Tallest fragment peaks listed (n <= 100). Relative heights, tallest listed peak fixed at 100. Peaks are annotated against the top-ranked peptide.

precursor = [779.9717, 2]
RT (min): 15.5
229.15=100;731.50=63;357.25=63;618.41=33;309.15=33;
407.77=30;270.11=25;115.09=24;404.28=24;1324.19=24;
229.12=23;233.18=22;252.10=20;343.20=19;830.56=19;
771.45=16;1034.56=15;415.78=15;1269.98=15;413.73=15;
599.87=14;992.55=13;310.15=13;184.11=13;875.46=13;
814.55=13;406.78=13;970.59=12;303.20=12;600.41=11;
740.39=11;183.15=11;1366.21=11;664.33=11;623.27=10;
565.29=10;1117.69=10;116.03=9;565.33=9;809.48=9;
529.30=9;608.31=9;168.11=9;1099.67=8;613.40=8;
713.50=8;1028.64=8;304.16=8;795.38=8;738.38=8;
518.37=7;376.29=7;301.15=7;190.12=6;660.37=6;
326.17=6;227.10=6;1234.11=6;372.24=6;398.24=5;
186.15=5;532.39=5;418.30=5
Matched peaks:
- y2, 229.15
- y3, 343.20
- y5, 529.30
- b1, 404.28
- b3, 618.41
- b4, 731.50
- b5, 830.56
- b8, 1117.69
- y3-17, 326.17
- b3-18, 600.41
- b8-18, 1099.67
- a1, 376.29
- p-17^2, 771.45
- SVN internal, 301.15
Putative peptide: [+304.2071]-VLTIVEASVNPI
Posterior probability: 99%
Competing matches: n/a
Elemental formula: C65[13C]7H124N14[15N]2O21
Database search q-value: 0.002
Source protein: Erbin (ERBIN, Q96RT1)
Location: 116-127
Precursor neutral mass: 1557.929 Da
Termini: one end was not made by the enzyme
Residues the ladder does not order: L2-T3, E6-A7, P11-I12

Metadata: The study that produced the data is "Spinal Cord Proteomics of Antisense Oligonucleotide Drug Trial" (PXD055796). Sample organism: Homo sapiens. Sample conditions: run type: fraction series; material: spinal cord tissue; extract: high-pH reversed-phase peptide fraction; fraction: 05. Peptides were produced with trypsin as the protease. Fragmentation: HCD; instrument: Orbitrap Astral.